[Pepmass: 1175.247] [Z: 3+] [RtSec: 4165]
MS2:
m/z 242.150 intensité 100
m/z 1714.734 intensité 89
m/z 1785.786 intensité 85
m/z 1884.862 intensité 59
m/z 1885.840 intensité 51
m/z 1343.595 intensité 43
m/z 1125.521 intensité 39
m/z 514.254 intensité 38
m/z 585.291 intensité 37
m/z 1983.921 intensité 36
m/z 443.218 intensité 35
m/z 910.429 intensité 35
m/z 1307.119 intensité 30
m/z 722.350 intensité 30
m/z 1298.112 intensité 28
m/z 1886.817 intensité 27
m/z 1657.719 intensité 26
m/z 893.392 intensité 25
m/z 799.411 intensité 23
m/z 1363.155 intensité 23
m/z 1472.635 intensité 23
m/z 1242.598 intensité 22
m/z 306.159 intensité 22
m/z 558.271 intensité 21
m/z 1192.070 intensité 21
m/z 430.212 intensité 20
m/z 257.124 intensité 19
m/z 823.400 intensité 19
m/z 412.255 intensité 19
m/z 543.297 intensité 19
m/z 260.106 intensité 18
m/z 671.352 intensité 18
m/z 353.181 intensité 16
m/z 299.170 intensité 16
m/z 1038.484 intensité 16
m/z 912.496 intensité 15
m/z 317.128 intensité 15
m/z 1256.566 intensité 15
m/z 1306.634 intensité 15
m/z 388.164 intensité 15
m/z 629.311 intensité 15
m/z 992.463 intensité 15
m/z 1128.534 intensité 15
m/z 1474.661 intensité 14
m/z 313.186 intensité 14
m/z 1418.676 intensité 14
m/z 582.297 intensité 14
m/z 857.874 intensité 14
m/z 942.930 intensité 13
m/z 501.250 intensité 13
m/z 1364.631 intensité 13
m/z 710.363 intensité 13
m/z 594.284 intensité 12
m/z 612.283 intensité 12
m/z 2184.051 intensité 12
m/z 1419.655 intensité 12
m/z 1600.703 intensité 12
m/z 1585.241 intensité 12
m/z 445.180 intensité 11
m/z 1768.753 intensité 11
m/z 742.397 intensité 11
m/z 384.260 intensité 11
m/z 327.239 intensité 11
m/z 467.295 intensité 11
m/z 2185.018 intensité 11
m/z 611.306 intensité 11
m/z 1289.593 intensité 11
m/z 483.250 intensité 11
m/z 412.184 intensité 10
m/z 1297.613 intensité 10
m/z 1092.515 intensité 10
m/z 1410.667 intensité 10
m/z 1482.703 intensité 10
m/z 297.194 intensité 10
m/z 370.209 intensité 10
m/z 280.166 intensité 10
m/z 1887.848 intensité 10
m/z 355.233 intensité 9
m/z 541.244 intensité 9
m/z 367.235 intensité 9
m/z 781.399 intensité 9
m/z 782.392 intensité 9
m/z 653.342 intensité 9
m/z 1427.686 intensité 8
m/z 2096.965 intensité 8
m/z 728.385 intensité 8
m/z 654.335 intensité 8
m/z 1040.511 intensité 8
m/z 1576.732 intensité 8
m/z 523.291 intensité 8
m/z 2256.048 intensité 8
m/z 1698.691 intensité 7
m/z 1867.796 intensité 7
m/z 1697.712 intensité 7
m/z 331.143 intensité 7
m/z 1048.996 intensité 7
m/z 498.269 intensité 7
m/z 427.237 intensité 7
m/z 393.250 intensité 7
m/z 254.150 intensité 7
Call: AVALGMQQIQTGAASIVVAGGQESMSQSTHAAHMR, very high
Modifications: none | Molecular formula: C145H243N47O49S3 | Intensity explained: 72% | Cleavages seen: 29 of 34 | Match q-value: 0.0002 | From protein: Beta-ketothiolase (SAMN04488557_2762, A0A1I7NQC3) | Order not fixed by the main ion series: A1-A3, G12-A14, M34-R35
Labelled peaks: b3 242.150, int. QQ 257.124, int. MQ 260.106, y2 306.159, int. GMQ 317.128, a4 327.239, b4 355.233, int. QQI 370.209, a5 384.260, int. MQQ 388.164, b5 412.255, int. LGMQ 430.212, y3 443.218, int. QQIQ 498.269, int. MQQI 501.250, y4 514.254, b6 543.297, y5 585.291, b7-18 653.342, b7-17 654.335, b7 671.352, y6 722.350, b8-18 781.399, b8-17 782.392, b8 799.411, y7 823.400, y16^2 857.874, y17^2 893.392, y8 910.429, b9 912.496, y18^2 942.930, y19^2 992.463, y9 1038.484, y20^2 1048.996, y21^2 1092.515, y10 1125.521, y24^2 1192.070, y25^2 1242.598, y11 1256.566, y26-18^2 1297.613, y26-17^2 1298.112, y26^2 1306.634, y12 1343.595, y27^2 1363.155, y28-17^2 1418.676, y13 1472.635, y29-17^2 1482.703, y31-17^2 1576.732, y31^2 1585.241, y14 1600.703, y15 1657.719, y16-17 1697.712, y16 1714.734, y17-17 1768.753, y17 1785.786, y18-17 1867.796, y18 1884.862, y19 1983.921, y21 2184.051

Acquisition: The analysed material came from Hyphomicrobium sp. MC8b. Sample details: strain: MC8b; material: cells; medium: mineral minimal medium; time: exponential phase; genome: PRJEB40967. Digestion was done with trypsin. Instrument = Q Exactive HF.